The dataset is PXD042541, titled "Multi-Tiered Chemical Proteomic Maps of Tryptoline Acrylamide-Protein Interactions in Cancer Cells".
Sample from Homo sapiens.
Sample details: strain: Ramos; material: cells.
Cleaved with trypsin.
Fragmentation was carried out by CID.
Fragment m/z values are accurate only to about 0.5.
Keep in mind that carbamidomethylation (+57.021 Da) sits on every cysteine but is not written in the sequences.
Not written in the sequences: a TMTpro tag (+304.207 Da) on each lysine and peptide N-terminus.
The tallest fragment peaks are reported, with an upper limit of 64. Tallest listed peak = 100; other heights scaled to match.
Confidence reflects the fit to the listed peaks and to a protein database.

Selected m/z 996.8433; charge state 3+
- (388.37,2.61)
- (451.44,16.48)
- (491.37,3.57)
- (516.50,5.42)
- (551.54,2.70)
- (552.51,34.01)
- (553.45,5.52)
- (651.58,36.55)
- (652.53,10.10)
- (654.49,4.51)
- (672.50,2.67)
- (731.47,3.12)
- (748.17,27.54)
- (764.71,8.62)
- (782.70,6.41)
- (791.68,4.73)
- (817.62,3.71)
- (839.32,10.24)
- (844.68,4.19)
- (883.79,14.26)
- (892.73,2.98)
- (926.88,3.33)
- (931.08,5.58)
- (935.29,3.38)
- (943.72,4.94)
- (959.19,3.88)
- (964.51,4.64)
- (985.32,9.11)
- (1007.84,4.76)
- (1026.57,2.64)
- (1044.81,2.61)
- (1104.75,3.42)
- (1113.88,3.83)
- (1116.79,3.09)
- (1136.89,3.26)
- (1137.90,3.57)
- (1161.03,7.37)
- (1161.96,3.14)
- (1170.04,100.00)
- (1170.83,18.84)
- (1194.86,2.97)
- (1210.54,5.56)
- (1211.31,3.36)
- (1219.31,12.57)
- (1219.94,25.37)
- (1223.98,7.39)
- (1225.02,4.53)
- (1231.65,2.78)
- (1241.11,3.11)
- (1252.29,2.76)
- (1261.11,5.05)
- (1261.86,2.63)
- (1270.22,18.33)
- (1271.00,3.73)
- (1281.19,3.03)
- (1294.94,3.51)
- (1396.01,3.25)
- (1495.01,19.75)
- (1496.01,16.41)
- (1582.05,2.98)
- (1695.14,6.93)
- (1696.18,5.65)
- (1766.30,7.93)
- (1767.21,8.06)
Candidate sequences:
- WYYFDDSNVSLASEDQIVTK (very strong)
Mods: only the fixed ones
Monoisotopic mass: 2987.5050 Da
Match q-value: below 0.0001
Protein's organism: Homo sapiens
Neutral mass: 2987.508 Da
Order taken from the database: S7-V9
Annotated peaks:
451.44,y1
491.37,b1
552.51,y2
553.45,y2 13C
651.58,y3
652.53,y3 13C
654.49,b2
748.17,y11^2
764.71,y4
782.70,b10-18^2
791.68,b10^2
817.62,b3
839.32,b11-18^2
883.79,b12^2
892.73,y5
964.51,b4
1007.84,y6
1136.89,y7
1170.04,b17^2
1194.86,b6
1219.31,b18^2
1223.98,y8
1225.02,y8 13C
1294.94,y9
1495.01,y11
1496.01,y11 13C
1582.05,b10
1695.14,b11
1696.18,b11 13C